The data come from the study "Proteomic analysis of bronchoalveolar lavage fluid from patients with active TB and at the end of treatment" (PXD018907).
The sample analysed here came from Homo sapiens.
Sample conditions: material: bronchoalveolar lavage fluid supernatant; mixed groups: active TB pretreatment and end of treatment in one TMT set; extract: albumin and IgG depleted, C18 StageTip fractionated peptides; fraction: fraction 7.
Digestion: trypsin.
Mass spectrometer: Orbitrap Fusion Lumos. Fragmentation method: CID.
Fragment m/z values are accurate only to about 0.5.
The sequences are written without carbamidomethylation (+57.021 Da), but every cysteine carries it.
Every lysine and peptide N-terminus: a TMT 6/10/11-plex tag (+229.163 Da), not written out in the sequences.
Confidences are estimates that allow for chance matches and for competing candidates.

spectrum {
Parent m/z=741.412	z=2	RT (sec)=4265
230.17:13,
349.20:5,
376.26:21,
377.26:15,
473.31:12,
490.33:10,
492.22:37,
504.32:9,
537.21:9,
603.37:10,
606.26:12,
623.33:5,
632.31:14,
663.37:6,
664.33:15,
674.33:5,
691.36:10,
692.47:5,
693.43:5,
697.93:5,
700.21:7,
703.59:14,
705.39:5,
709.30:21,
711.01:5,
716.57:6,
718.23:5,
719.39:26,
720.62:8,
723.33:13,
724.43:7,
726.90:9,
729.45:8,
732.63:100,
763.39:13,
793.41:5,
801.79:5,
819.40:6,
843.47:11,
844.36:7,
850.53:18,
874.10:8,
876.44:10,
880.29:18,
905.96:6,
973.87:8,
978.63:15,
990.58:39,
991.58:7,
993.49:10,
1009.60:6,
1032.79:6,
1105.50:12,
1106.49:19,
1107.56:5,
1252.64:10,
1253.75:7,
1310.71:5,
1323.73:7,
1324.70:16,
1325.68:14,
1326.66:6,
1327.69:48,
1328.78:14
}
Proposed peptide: FDNLMQQK (99%)
Elemental formula: C60[13C]8H110N14[15N]2O18S; Calculated mass: 1480.8114 Da; Share of listed intensity explained: 46%; Bonds covered: 7 of 7; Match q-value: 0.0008; Protein: Cathepsin D (CTSD, P07339); Protein positions: 215-222; Species: Homo sapiens; Observed mass: 1480.809 Da
Peak annotations: precursor-H2O^2+ = 732.63 | y6 = 990.58 | b2 = 492.22 | b4 = 719.39 | y1 = 376.26 | b7 = 1106.49 | b5 = 850.53 | b1 = 377.26 | y3 = 632.31 | y4 = 763.39 | y7 = 1105.50 | b3 = 606.26 | y5 = 876.44 | a4 = 691.36 | y2 = 504.32 | y6 isotope = 991.58 | a1 = 349.20 | b7 isotope = 1107.56